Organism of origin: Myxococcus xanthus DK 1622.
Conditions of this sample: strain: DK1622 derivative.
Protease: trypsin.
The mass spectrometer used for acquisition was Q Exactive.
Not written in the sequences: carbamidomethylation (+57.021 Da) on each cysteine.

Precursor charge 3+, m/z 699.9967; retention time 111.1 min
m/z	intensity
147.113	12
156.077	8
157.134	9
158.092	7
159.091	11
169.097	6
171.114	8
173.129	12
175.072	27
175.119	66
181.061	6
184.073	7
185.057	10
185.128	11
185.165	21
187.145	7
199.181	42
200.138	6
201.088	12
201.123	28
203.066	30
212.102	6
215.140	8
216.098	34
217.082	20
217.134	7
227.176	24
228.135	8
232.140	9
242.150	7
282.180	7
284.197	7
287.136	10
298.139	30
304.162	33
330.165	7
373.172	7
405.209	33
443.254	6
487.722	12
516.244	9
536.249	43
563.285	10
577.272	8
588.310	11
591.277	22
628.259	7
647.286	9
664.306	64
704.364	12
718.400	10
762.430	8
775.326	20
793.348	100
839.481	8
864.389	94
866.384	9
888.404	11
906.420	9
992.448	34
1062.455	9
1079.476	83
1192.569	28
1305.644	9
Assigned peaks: {"y1 +R": 175.119, "y2 +E": 304.162, "y3 +T": 405.209, "y4 +M": 536.249, "y7 +AEQ": 864.389, "y8 +Q": 992.448, "y9 +S": 1079.476, "y10 +L": 1192.569, "b2 +DS": 203.066, "b4 +LG": 373.172, "b9": 906.420, "b13": 1305.644, "y1-NH3": 158.092, "y2-NH3": 287.136, "y5-NH3": 647.286, "y8-H2O^2+": 487.722, "y9-NH3": 1062.455, "b2-H2O": 185.057, "b3-H2O": 298.139, "b8-H2O": 775.326, "b9-H2O": 888.404, "a2": 175.072, "internal LG": 171.114, "internal SL-CO": 173.129, "internal IL-CO": 199.181, "internal AE": 201.088, "internal SL": 201.123, "internal SQ": 216.098, "internal SE": 217.082, "internal IL": 227.176, "internal LGG": 228.135, "internal SEI": 330.165, "internal SEIL": 443.254}
Putative peptide: DSLGGFSEILSQAEQMTER
Confidence in the match: very strong, 99%
Explained intensity: 65%
Bond coverage: 11 of 18
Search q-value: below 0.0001
Organism: Myxococcus xanthus
Order not shown by the fragments: D1-S2, L3-G4, G5-I9, E14-Q15